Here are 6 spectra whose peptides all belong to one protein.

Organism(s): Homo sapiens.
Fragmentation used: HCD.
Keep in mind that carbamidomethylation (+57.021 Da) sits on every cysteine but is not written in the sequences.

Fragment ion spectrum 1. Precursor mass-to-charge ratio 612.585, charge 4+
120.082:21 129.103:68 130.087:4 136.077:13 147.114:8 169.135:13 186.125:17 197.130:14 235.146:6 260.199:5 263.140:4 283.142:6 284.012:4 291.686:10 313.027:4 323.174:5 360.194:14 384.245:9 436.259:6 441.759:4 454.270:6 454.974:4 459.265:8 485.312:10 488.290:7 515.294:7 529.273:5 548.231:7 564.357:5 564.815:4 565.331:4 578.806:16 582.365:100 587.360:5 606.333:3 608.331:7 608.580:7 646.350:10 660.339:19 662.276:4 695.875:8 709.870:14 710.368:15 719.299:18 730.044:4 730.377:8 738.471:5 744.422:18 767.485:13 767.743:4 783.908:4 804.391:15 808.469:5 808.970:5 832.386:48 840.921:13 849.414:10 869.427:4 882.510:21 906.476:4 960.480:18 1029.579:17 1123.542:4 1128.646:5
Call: RMMENGIKPVYVFDGKPPQLK, 0.99
Fragment matches:
120.082 21 Imm-F
129.103 68 y1-H2O
130.087 4 y1-NH3
136.077 13 Imm-Y
147.114 8 y1
169.135 13 int(PV-CO)
186.125 17 int(GK)
197.130 14 int(PV)
235.146 6 int(VY-CO)
260.199 5 y2
263.140 4 int(VY)
283.142 6 ?
284.012 4 ?
291.686 10 y5++
313.027 4 ?
323.174 5 int(PPQ)
360.194 14 int(PVY)
384.245 9 y7++
436.259 6 int(PPQL)
441.759 4 y8++
454.270 6 ?
454.974 4 ?
459.265 8 int(PVYV)
485.312 10 y4
488.290 7 int(KPVY)
515.294 7 y9++
529.273 5 b9++
548.231 7 b4
564.357 5 ?
564.815 4 ?
565.331 4 ?
578.806 16 b10++
582.365 100 y5
587.360 5 ?
606.333 3 int(PVYVF)
608.331 7 parent-NH3++++
608.580 7 parent-NH3++++ 13C
646.350 10 ?
660.339 19 b11++
662.276 4 b5
695.875 8 ?
709.870 14 b12++
710.368 15 b12++ 13C
719.299 18 b6
730.044 4 b19+++
730.377 8 b19+++ 13C
738.471 5 ?
744.422 18 y13++
767.485 13 y7
767.743 4 b20+++
783.908 4 ?
804.391 15 a7
808.469 5 y14++
808.970 5 y14++ 13C
832.386 48 b7
840.921 13 b14++
849.414 10 ?
869.427 4 b15++
882.510 21 y8
906.476 4 ?
960.480 18 b8
1029.579 17 y9
1123.542 4 ?
1128.646 5 y10

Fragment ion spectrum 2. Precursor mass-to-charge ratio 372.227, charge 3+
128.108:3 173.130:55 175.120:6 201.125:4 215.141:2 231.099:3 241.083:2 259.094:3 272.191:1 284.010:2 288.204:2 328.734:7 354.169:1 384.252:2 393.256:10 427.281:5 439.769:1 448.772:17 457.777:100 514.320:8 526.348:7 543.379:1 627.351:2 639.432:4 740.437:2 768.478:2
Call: SIEEIVRRL, 0.99
Fragment matches:
128.108 3 ?
173.130 55 a2
175.120 6 ?
201.125 4 b2
215.141 2 ?
231.099 3 int(EE-CO)
241.083 2 int(EE-H2O)
259.094 3 int(EE)
272.191 1 y4++
284.010 2 ?
288.204 2 y2
328.734 7 y5++
354.169 1 ?
384.252 2 y6-H2O++
393.256 10 y6++
427.281 5 y3-NH3
439.769 1 ?
448.772 17 y7-H2O++
457.777 100 y7++
514.320 8 y8++
526.348 7 y4-NH3
543.379 1 y4
627.351 2 ?
639.432 4 y5-NH3
740.437 2 ?
768.478 2 y6-NH3

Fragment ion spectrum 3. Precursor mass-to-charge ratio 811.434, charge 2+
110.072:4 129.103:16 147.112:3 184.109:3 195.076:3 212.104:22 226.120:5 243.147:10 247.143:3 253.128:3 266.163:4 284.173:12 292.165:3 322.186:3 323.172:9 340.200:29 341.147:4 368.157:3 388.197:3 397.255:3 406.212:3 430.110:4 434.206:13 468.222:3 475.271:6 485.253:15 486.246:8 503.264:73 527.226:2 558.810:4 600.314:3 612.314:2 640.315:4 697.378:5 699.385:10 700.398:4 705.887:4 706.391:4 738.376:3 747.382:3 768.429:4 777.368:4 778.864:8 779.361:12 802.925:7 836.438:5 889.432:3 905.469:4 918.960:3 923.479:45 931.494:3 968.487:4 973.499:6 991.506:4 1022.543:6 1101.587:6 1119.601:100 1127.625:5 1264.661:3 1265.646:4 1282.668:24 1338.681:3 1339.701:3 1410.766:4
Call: PNKYPVPENWLHK, 0.99
Fragment matches:
110.072 4 Imm-H
129.103 16 y1-H2O
147.112 3 y1
184.109 3 a2
195.076 3 b2-NH3
212.104 22 b2
226.120 5 ?
243.147 10 int(NK)
247.143 3 ?
253.128 3 ?
266.163 4 y2-H2O
284.173 12 y2
292.165 3 int(KY)
322.186 3 b3-H2O
323.172 9 b3-NH3
340.200 29 b3
341.147 4 int(PEN)
368.157 3 ?
388.197 3 ?
397.255 3 y3
406.212 3 int(NKY)
430.110 4 ?
434.206 13 ?
468.222 3 ?
475.271 6 a4
485.253 15 b4-H2O
486.246 8 ?
503.264 73 b4
527.226 2 int(PENW)
558.810 4 ?
600.314 3 b5
612.314 2 ?
640.315 4 int(PENWL)
697.378 5 y5
699.385 10 b6
700.398 4 ?
705.887 4 y11++
706.391 4 y11++ 13C
738.376 3 b12++
747.382 3 ?
768.429 4 ?
777.368 4 int(PENWLH)
778.864 8 ?
779.361 12 ?
802.925 7 parent-NH3++
836.438 5 ?
889.432 3 ?
905.469 4 y7-H2O
918.960 3 ?
923.479 45 y7
931.494 3 ?
968.487 4 ?
973.499 6 ?
991.506 4 ?
1022.543 6 y8
1101.587 6 y9-H2O
1119.601 100 y9
1127.625 5 ?
1264.661 3 y10-H2O
1265.646 4 y10-NH3
1282.668 24 y10
1338.681 3 b11
1339.701 3 ?
1410.766 4 y11

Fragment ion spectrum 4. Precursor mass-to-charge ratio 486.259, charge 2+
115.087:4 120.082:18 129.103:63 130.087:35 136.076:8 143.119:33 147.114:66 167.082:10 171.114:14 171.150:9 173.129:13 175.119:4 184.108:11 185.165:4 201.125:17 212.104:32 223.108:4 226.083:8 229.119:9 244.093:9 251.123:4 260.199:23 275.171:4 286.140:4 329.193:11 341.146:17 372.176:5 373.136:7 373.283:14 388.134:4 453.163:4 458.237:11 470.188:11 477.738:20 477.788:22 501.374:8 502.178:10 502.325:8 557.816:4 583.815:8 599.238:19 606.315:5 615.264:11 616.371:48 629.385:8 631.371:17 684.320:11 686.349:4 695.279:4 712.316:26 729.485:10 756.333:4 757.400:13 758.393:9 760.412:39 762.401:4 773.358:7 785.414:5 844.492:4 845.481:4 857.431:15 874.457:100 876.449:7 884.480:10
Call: PNEEELIK, 0.99
Fragment matches:
115.087 4 ?
120.082 18 ?
129.103 63 y1-H2O
130.087 35 y1-NH3
136.076 8 ?
143.119 33 ?
147.114 66 y1
167.082 10 ?
171.114 14 ?
171.150 9 ?
173.129 13 ?
175.119 4 ?
184.108 11 a2
185.165 4 ?
201.125 17 ?
212.104 32 b2
223.108 4 ?
226.083 8 int(NE-H2O)
229.119 9 ?
244.093 9 int(NE)
251.123 4 ?
260.199 23 y2
275.171 4 ?
286.140 4 ?
329.193 11 ?
341.146 17 b3
372.176 5 int(EEL)
373.136 7 int(NEE)
373.283 14 y3
388.134 4 int(EEE)
453.163 4 b4-NH3
458.237 11 ?
470.188 11 b4
477.738 20 ?
477.788 22 ?
501.374 8 ?
502.178 10 int(NEEE)
502.325 8 y4
557.816 4 ?
583.815 8 ?
599.238 19 b5
606.315 5 ?
615.264 11 ?
616.371 48 ?
629.385 8 ?
631.371 17 y5
684.320 11 a6
686.349 4 ?
695.279 4 ?
712.316 26 b6
729.485 10 ?
756.333 4 ?
757.400 13 ?
758.393 9 ?
760.412 39 y6
762.401 4 ?
773.358 7 ?
785.414 5 ?
844.492 4 ?
845.481 4 ?
857.431 15 y7-NH3
874.457 100 y7
876.449 7 ?
884.480 10 ?

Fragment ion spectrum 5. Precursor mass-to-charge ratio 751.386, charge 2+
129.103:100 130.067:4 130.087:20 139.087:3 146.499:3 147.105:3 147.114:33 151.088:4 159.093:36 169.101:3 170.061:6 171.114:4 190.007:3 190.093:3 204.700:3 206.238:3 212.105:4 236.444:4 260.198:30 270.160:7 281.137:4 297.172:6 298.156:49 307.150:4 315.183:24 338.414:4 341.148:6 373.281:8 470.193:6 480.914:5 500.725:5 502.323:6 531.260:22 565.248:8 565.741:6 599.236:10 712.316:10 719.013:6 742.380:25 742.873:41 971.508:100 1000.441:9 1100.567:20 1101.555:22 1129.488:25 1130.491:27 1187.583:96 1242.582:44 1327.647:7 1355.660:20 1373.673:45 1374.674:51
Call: KWSEPNEEELIK, 0.99
Fragment matches:
129.103 100 y1-H2O
130.067 4 ?
130.087 20 y1-NH3
139.087 3 ?
146.499 3 ?
147.105 3 ?
147.114 33 y1
151.088 4 ?
159.093 36 Imm-W
169.101 3 ?
170.061 6 ?
171.114 4 ?
190.007 3 ?
190.093 3 ?
204.700 3 ?
206.238 3 ?
212.105 4 int(PN)
236.444 4 ?
260.198 30 y2
270.160 7 ?
281.137 4 ?
297.172 6 b2-H2O
298.156 49 b2-NH3
307.150 4 ?
315.183 24 b2
338.414 4 ?
341.148 6 int(EPN)
373.281 8 y3
470.193 6 int(EPNE)
480.914 5 ?
500.725 5 b8++
502.323 6 y4
531.260 22 b4
565.248 8 b9++
565.741 6 ?
599.236 10 int(PNEEE)
712.316 10 int(PNEEEL)
719.013 6 ?
742.380 25 parent-H2O++
742.873 41 parent-NH3++
971.508 100 y8
1000.441 9 b8
1100.567 20 y9
1101.555 22 ?
1129.488 25 b9
1130.491 27 b9 13C
1187.583 96 y10
1242.582 44 b10
1327.647 7 ?
1355.660 20 b11
1373.673 45 y11
1374.674 51 y11 13C

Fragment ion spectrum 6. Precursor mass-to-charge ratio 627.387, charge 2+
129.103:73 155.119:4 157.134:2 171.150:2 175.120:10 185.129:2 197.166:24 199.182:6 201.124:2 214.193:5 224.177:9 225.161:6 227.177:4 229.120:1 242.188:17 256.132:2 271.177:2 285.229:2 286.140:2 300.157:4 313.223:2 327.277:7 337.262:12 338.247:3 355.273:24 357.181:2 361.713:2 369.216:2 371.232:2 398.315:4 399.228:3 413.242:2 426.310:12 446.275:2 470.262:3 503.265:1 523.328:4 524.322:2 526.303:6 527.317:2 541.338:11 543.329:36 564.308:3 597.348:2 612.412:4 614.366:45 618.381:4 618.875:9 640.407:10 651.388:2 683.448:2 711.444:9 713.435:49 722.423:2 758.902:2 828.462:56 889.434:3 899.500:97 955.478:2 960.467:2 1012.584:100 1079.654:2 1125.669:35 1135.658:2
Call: KLIADVAPSAIR, 0.99
Fragment matches:
129.103 73 ?
155.119 4 ?
157.134 2 int(IA-CO)
171.150 2 ?
175.120 10 y1
185.129 2 int(IA)
197.166 24 ?
199.182 6 int(LI-CO)
201.124 2 ?
214.193 5 a2
224.177 9 b2-H2O
225.161 6 b2-NH3
227.177 4 int(LI)
229.120 1 ?
242.188 17 b2
256.132 2 int(APS)
271.177 2 y2-NH3
285.229 2 ?
286.140 2 int(ADV)
300.157 4 int(IAD)
313.223 2 ?
327.277 7 a3
337.262 12 b3-H2O
338.247 3 b3-NH3
355.273 24 b3
357.181 2 int(ADVA)
361.713 2 ?
369.216 2 int(PSAI)
371.232 2 ?
398.315 4 a4
399.228 3 int(IADV)
413.242 2 int(LIAD)
426.310 12 b4
446.275 2 y4
470.262 3 ?
503.265 1 ?
523.328 4 b5-H2O
524.322 2 ?
526.303 6 y5-NH3
527.317 2 ?
541.338 11 b5
543.329 36 y5
564.308 3 ?
597.348 2 ?
612.412 4 a6
614.366 45 y6
618.381 4 parent-H2O++
618.875 9 parent-NH3++
640.407 10 b6
651.388 2 ?
683.448 2 a7
711.444 9 b7
713.435 49 y7
722.423 2 ?
758.902 2 ?
828.462 56 y8
889.434 3 ?
899.500 97 y9
955.478 2 ?
960.467 2 ?
1012.584 100 y10
1079.654 2 b11
1125.669 35 y11
1135.658 2 ?

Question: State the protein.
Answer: Flap endonuclease 1 (FEN1, P39748).

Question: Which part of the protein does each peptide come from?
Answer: KLIADVAPSAIR (8-19), RMMENGIKPVYVFDGKPPQLK (73-93), SIEEIVRRL (255-263), PNKYPVPENWLHK (265-277), KWSEPNEEELIK (297-308), PNEEELIK (301-308).

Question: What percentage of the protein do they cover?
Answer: They cover 67 of 380 residues (18%).